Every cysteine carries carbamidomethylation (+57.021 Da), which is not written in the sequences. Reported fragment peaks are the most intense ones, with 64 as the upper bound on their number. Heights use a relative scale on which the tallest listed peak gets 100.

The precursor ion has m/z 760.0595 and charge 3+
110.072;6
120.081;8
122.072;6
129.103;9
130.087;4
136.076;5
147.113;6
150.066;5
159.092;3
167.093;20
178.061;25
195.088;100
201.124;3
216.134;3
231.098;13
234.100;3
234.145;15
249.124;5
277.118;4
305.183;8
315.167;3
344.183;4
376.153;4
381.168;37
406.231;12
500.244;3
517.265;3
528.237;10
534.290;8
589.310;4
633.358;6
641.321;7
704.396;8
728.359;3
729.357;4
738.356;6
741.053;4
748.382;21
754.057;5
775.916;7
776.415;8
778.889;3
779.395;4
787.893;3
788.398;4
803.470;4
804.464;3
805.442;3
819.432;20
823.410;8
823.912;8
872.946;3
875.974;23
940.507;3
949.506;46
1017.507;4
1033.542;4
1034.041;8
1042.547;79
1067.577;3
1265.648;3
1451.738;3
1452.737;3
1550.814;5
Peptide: GHWFLSPRTEYTVAVQTASK
Posterior probability: 0.99
Formula: C104H156N28O30
Monoisotopic mass: 2277.1542 Da
Error: +1.1 ppm
Intensity explained: 84%
From protein: Phytanoyl-CoA hydroxylase-interacting protein-like (PHYHIPL, Q96FC7)
Position in protein: 120-139
Observed mass: 2277.157 Da
Explained peaks: y1 (147.11); y2 (234.15); y3 (305.18); y4 (406.23); y5 (534.29); y6 (633.36); y7 (704.40); y8 (803.47); y10 (1067.58); y14 (1550.81); y14^2 (775.92); y15^2 (819.43); y16^2 (875.97); y17^2 (949.51); y18^2 (1042.55); y19^3 (741.05); b2 (195.09); b3 (381.17); b4 (528.24); b5 (641.32); b6 (728.36); b12^2 (738.36); b13^2 (787.89); b14^2 (823.41); b15^2 (872.95); y1-18 (129.10); y1-17 (130.09); y2-18 (216.13); y5-17 (517.27); y17-18^2 (940.51); y18-18^2 (1033.54); y18-17^2 (1034.04); b12-18^2 (729.36); b13-18^2 (778.89); a2 (167.09); a4 (500.24); parent-18^3 (754.06); internal LS (201.12); internal TE (231.10); immonium H (110.07); immonium F (120.08); immonium Y (136.08); immonium W (159.09); y14^2 isotope (776.42); b13-18^2 isotope (779.40); b13^2 isotope (788.40); b14^2 isotope (823.91)

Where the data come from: The biological material was derived from Homo sapiens. The protein sample was treated with trypsin for digestion. These are HCD spectra.